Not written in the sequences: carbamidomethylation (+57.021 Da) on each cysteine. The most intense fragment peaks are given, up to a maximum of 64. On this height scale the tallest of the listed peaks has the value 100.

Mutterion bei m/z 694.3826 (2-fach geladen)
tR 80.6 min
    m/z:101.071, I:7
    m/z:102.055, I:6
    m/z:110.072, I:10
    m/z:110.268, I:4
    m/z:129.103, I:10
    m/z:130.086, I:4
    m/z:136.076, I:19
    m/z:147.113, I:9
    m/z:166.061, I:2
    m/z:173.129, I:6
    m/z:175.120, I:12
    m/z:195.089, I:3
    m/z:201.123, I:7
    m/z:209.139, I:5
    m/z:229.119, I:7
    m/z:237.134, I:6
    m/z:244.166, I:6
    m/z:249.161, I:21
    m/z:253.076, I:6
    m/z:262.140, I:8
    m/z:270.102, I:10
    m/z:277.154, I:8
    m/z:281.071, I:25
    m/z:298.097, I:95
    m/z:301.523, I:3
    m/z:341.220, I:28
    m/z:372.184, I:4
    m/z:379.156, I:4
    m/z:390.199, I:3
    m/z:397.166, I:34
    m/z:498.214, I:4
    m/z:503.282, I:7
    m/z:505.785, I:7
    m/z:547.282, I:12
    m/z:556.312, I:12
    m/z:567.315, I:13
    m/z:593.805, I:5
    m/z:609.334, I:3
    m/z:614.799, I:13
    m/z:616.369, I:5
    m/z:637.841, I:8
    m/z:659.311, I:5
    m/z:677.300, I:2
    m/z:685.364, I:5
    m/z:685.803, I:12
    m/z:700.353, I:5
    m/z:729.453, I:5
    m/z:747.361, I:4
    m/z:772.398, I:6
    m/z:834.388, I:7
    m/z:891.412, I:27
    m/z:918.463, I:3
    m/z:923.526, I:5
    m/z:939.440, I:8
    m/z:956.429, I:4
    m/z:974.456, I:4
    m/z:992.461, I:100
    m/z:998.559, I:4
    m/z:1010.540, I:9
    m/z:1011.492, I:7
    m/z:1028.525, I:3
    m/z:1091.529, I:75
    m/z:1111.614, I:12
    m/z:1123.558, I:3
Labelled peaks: 147.113 = y1 | 262.140 = y2 | 390.199 = y3 | 503.282 = y4 | 616.369 = y5 | 729.453 = y6 | 923.526 = y8 | 505.785 = y9^2+ | 1111.614 = y10 | 556.312 = y10^2+ | 637.841 = y11^2+ | 277.154 = b2 | 659.311 = b6 | 772.398 = b7 | 998.559 = b9 | 129.103 = y1-H2O | 130.086 = y1-NH3 | 372.184 = y3-H2O | 249.161 = a2 | 101.071 = Q immonium | 110.072 = H immonium | 136.076 = Y immonium
Candidate peptides:
  LYTSGHIILQDK, very high
Chemical formula: C63H102N16O19; Calculated monoisotopic mass: 1386.7507 Da; Precursor error: -0.0 ppm; Protein match: 28S rRNA (cytosine-C(5))-methyltransferase (NSUN5, A0A8V1AML9); Position in protein: 202-213; Neutral mass: 1386.751 Da

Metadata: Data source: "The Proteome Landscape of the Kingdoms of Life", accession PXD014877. Recorded for this sample: organism: Gallus gallus; fraction: high-pH fraction 7. enzyme=trypsin. Instrument and fragmentation method: Q Exactive, HCD.